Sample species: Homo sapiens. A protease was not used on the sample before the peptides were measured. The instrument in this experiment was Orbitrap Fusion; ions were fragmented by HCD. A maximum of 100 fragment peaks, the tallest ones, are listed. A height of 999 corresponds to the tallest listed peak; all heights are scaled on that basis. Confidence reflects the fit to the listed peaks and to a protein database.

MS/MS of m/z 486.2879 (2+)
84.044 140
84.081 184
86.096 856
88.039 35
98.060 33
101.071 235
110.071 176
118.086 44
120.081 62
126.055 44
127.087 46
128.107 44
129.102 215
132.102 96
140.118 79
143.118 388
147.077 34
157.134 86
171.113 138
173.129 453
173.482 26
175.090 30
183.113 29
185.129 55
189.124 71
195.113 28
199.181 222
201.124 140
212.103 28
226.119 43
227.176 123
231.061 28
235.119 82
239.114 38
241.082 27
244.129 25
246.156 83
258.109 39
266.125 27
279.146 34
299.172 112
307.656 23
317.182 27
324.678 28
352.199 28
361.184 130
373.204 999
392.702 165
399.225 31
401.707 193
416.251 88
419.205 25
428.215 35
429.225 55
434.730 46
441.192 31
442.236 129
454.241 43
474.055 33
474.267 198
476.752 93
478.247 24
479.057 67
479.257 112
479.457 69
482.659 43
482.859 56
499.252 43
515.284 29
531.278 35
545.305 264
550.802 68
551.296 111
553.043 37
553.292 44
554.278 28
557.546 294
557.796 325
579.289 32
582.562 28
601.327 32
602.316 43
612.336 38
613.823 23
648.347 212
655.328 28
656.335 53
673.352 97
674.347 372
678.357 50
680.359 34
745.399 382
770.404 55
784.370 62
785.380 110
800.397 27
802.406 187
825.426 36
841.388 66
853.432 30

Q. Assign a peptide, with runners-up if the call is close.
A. LLPPPHQGL
Reliability: 99%

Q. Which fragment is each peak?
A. immonium Q-NH3 = 84.044; immonium L/I = 86.096; immonium Q = 101.071; immonium H = 110.071; y1 = 132.102; y2 = 189.124; a2 = 199.181; b2 = 227.176; y3 = 317.182; y6²⁺ = 324.678; y7²⁺ = 373.204; internal PPPH = 429.225; y4 = 454.241; y5 = 551.296; y6 = 648.347; y7 = 745.399
Looks chimeric with: GLQEALDRA (2+, m/z 486.76): b2 = 171.113; y2 = 246.156; b3 = 299.172; y3 = 361.184; b4 = 428.215; y4 = 474.267; b5 = 499.252; y5 = 545.305; b6 = 612.336; y6 = 674.347; y7 = 802.406